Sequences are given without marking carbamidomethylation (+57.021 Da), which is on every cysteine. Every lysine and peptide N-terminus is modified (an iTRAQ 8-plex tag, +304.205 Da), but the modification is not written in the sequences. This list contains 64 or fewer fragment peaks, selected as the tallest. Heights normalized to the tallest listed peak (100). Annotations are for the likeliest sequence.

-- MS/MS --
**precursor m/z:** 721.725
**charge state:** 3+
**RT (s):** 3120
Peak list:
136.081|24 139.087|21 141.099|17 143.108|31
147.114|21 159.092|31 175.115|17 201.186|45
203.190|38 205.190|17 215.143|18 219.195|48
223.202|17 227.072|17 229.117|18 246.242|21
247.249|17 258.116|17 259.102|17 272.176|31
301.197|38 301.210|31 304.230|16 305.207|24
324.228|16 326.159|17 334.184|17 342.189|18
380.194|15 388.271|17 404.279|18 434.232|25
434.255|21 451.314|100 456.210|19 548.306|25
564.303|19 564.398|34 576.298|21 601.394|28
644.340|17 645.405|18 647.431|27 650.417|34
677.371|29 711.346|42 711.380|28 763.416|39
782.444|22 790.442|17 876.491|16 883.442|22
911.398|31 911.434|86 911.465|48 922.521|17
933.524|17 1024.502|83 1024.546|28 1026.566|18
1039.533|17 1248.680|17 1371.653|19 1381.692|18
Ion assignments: y(1) (451.314) | b(5) (911.434) | y(2) (564.398) | b(6) (1024.546) | b(2) (548.306) | a(5) (883.442) | b(1) (434.255) | b(9) (1381.692) | y(6) (1026.566)
Proposed sequence: ENYAELLEDAFLK, 99%
Modified residues: only the fixed ones; Molecular formula: C85[13C]14H155N21[15N]2O30; Share of listed intensity explained: 21%; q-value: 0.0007; Source protein: VWFA domain-containing protein (COL6A1, A0ABI8AFY4); Location: 790-802; Species: Felis catus; Neutral mass: 2162.153 Da

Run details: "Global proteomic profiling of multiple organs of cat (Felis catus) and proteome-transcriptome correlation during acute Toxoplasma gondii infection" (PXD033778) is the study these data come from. Organism: Felis catus. Conditions of this sample: time: 7 days post-infection. Proteolytic enzyme: trypsin. These spectra were measured on TripleTOF 5600.